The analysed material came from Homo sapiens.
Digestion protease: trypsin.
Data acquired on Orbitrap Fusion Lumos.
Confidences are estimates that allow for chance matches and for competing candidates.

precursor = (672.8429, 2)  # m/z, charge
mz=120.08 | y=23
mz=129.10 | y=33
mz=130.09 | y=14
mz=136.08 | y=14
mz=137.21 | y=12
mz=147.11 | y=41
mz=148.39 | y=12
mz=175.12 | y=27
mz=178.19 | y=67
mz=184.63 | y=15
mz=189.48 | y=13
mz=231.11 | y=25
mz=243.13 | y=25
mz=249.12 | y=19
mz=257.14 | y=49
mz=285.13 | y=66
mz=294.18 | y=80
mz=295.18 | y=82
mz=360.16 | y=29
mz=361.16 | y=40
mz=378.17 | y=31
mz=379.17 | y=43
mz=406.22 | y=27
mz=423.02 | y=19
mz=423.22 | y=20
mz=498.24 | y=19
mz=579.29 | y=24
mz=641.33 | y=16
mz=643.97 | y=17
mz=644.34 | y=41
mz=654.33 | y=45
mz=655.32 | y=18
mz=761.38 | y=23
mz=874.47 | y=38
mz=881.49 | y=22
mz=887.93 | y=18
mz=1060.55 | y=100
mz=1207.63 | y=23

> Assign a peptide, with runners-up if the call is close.
1) HFWIESNQKR | 0.99

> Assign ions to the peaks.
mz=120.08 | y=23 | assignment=imm F
mz=129.10 | y=33 | assignment=n/a
mz=130.09 | y=14 | assignment=n/a
mz=136.08 | y=14 | assignment=n/a
mz=137.21 | y=12 | assignment=n/a
mz=147.11 | y=41 | assignment=n/a
mz=148.39 | y=12 | assignment=n/a
mz=175.12 | y=27 | assignment=y1
mz=178.19 | y=67 | assignment=n/a
mz=184.63 | y=15 | assignment=n/a
mz=189.48 | y=13 | assignment=n/a
mz=231.11 | y=25 | assignment=n/a
mz=243.13 | y=25 | assignment=n/a
mz=249.12 | y=19 | assignment=n/a
mz=257.14 | y=49 | assignment=a2
mz=285.13 | y=66 | assignment=b2
mz=294.18 | y=80 | assignment=n/a
mz=295.18 | y=82 | assignment=n/a
mz=360.16 | y=29 | assignment=n/a
mz=361.16 | y=40 | assignment=n/a
mz=378.17 | y=31 | assignment=n/a
mz=379.17 | y=43 | assignment=n/a
mz=406.22 | y=27 | assignment=n/a
mz=423.02 | y=19 | assignment=n/a
mz=423.22 | y=20 | assignment=n/a
mz=498.24 | y=19 | assignment=n/a
mz=579.29 | y=24 | assignment=n/a
mz=641.33 | y=16 | assignment=n/a
mz=643.97 | y=17 | assignment=n/a
mz=644.34 | y=41 | assignment=n/a
mz=654.33 | y=45 | assignment=n/a
mz=655.32 | y=18 | assignment=n/a
mz=761.38 | y=23 | assignment=y6
mz=874.47 | y=38 | assignment=y7
mz=881.49 | y=22 | assignment=n/a
mz=887.93 | y=18 | assignment=n/a
mz=1060.55 | y=100 | assignment=y8
mz=1207.63 | y=23 | assignment=y9